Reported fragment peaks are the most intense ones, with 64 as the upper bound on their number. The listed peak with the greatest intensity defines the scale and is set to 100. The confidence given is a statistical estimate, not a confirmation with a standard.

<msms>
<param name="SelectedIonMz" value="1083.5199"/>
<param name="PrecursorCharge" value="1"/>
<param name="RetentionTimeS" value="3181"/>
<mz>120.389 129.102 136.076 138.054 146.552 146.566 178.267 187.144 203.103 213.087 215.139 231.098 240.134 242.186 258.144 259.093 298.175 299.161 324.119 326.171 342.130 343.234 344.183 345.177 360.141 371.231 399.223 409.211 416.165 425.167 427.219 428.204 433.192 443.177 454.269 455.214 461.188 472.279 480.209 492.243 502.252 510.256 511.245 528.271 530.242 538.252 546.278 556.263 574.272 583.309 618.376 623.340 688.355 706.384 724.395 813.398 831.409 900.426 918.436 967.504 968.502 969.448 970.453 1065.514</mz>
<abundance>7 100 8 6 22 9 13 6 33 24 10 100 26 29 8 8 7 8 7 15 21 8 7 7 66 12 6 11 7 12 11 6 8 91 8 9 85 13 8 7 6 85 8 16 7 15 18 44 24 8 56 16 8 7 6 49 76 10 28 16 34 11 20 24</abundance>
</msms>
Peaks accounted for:
int. TL-CO 187.144
a2 203.103
int. TL 215.139
b2 231.098
int. KE-H2O 240.134
int. LK 242.186
int. KE 258.144
int. EE 259.093
int. ETL-H2O 326.171
int. TLK 343.234
int. ETL 344.183
int. KES 345.177
b3 360.141
int. LKE 371.231
a4 433.192
b4-H2O 443.177
b4 461.188
int. ETLK 472.279
y4-H2O 492.243
y4 510.256
a5 546.278
b5-H2O 556.263
b5 574.272
y5 623.340
y6-H2O 706.384
y6 724.395
b7-H2O 813.398
b7 831.409
b8-H2O 900.426
b8 918.436
p-H2O 1065.514
Match: TEETLKESF
Probability correct: 0.99
Modified residues: none; Monoisotopic mass: 1082.5132 Da; Precursor error: -0.5 ppm; Bonds covered: 6 of 8; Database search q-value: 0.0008; Source protein: Nucleolin (NCL, P19338); Residues: 584-592; Residues the ladder does not order: T1-E2, K6-E7

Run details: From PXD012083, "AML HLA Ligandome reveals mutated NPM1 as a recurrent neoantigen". In terms of species, the sample is from Homo sapiens. Conditions of this sample: clinical group: acute myeloid leukemia; extract: HLA-bound peptides (immunoprecipitation). The spectra come from peptides that were not subjected to protease digestion. MS2 fragmentation method: HCD.